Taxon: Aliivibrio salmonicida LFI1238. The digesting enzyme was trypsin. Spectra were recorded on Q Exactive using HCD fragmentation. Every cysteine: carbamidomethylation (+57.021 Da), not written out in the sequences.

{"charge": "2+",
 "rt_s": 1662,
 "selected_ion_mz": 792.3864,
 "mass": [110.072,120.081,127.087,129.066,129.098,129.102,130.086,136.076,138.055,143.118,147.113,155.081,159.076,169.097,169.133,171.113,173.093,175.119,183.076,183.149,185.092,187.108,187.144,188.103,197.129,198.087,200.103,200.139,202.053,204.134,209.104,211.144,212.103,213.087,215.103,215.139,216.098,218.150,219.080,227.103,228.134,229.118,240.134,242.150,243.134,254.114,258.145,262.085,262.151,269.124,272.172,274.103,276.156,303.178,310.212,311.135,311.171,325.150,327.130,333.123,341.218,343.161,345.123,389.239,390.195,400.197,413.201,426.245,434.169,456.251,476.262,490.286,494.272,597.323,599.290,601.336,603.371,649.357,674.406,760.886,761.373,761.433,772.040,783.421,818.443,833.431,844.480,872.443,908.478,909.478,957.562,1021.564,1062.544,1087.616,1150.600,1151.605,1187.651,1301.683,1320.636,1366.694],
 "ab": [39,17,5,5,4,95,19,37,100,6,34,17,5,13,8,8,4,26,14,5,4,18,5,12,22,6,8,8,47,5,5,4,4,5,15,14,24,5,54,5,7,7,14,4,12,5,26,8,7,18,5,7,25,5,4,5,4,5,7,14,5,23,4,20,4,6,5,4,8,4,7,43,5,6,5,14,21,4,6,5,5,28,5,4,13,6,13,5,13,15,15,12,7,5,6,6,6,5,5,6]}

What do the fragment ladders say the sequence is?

The uncharged mass of the precursor at m/z 792.3864 (2+) is 1582.758 Da.

In the y series, reading runs from the C-terminus and begins at water plus a proton (19.018):
y1 147.113: +128.095 = K
y2 276.156: +129.043 = E
y3 389.239: +113.083 = L/I
y4 490.286: +101.047 = T
y5 603.371: +113.085 = L/I
y6 674.406: +71.035 = A
y7 761.433: +87.027 = S
y8 908.478: +147.045 = M(+15.99)
y9 1021.564: +113.086 = L/I
y10 1150.600: +129.036 = E
Subtract the last y ion from the whole peptide (MH+): 433.17 = an unresolved gap

b series, N-terminal residue first, counted from a proton (1.007):
b2 219.080: +218.073 = a gap that could be A + M(+15.99), or M + S
b3 333.123: +114.043 = N
b4 434.169: +101.046 = T

Reading, N- to C-terminus: <218.073>NTELM(+15.99)SALTLEK (unresolved stretches are given as masses). L is written for L/I.

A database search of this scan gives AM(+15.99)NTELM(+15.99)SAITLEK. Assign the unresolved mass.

218.073 Da is AM(+15.99), whose residues add up to 218.073.
Peptide mass: 1582.758 Da (calculated).

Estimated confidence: confident, 99%
Labelled peaks:
- y1-H2O, 129.102
- y1-NH3, 130.086
- y1, 147.113
- b2-CH4SO, 155.081
- b2, 219.080
- y2-H2O, 258.145
- b3-CH4SO, 269.124
- y2, 276.156
- b3, 333.123
- y3, 389.239
- b4, 434.169
- y4, 490.286
- y5, 603.371
- y6, 674.406
- y7, 761.433
- y8-CH4SO, 844.480
- y8, 908.478
- y8 isotope, 909.478
- y9-CH4SO, 957.562
- y9, 1021.564
- y10, 1150.600
- y10 isotope, 1151.605
- y11-CH4SO, 1187.651